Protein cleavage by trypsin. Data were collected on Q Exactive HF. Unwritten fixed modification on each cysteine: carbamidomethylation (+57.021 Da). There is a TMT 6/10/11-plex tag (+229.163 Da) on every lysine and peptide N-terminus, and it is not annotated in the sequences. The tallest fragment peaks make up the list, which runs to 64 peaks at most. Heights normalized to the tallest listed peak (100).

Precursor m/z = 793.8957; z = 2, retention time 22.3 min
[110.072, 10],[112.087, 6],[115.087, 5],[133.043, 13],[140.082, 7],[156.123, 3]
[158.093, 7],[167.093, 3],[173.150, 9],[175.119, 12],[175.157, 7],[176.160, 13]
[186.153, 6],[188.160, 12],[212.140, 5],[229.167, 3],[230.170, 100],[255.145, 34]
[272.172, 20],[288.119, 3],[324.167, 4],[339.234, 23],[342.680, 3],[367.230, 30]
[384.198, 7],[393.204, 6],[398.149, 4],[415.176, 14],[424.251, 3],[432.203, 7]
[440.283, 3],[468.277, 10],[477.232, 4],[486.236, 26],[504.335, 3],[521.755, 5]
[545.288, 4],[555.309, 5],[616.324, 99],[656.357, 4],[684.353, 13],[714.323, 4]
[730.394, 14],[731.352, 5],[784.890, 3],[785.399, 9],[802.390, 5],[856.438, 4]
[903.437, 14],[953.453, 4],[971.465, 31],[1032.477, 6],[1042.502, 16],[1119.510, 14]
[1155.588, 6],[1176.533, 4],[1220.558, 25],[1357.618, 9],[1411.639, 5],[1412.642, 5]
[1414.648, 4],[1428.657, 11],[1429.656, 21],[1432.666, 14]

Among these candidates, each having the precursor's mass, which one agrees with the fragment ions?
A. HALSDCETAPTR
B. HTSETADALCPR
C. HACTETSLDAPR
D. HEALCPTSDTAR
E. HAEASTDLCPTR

Option B.

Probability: 99%
Fragment matches:
mz,ion
175.119,y1
272.172,y2
432.203,y3
545.288,y4
616.324,y5
731.352,y6
802.390,y7
903.437,y8
1032.477,y9
1119.510,y10
1220.558,y11
367.230,b1
468.277,b2
555.309,b3
684.353,b4
785.399,b5
856.438,b6
971.465,b7
486.236,b7^2+
1042.502,b8
521.755,b8^2+
1155.588,b9
158.093,y1-NH3
255.145,y2-NH3
415.176,y3-NH3
714.323,y6-NH3
953.453,b7-H2O
477.232,b7-H2O^2+
339.234,a1
440.283,a2
656.357,a4
784.890,prec-H2O^2+
288.119,int(TAD)
110.072,Imm-H
112.087,Imm-R-NH3
133.043,Imm-C(cam)
230.170,whole tag